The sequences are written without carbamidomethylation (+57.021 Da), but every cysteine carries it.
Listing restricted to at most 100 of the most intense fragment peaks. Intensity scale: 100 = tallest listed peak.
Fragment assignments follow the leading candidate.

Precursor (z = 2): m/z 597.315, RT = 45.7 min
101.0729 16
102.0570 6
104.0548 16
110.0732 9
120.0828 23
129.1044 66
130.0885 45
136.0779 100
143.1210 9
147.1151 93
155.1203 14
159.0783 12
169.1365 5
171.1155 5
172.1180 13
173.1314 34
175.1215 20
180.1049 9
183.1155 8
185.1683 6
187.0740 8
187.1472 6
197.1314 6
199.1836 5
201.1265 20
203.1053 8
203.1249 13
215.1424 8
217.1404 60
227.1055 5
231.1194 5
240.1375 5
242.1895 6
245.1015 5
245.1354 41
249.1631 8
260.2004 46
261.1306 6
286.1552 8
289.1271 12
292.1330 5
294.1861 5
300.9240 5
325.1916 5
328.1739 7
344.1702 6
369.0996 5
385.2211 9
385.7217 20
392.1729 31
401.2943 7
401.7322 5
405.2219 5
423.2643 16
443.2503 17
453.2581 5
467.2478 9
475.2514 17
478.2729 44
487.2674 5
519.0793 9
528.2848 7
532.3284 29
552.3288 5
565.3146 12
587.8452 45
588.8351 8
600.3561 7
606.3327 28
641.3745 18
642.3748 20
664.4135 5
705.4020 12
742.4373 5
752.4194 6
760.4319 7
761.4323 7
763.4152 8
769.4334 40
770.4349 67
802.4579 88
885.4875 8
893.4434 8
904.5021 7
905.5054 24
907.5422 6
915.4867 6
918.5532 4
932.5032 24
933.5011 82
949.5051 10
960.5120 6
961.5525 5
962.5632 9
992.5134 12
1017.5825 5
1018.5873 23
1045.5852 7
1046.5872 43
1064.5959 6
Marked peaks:
* 147.1151 = y(1)
* 294.1861 = y(2)
* 478.2729 = y(4)
* 606.3327 = y(6)
* 705.4020 = y(7)
* 802.4579 = y(8)
* 401.7322 = y(8)^2+
* 933.5011 = y(9)
* 1046.5872 = y(10)
* 261.1306 = b(2)
* 392.1729 = b(3)
* 129.1044 = y(1)-H2O
* 130.0885 = y(1)-NH3
* 915.4867 = y(9)-H2O
* 197.1314 = b(2)-CH4SO
* 328.1739 = b(3)-CH4SO
* 565.3146 = p-CH4SO^2+
* 325.1916 = internal PVGA
* 104.0548 = imm M
* 120.0828 = imm F
Sequence: M[Oxidation]IMPVGAPSFK (likely) or MIM[Oxidation]PVGAPSFK (unlikely)
Neutral mass: 1192.615 Da

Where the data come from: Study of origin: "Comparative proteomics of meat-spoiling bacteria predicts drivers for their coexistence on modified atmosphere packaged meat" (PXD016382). The protease here was trypsin. Note that the data were acquired on Q Exactive HF-X with HCD fragmentation.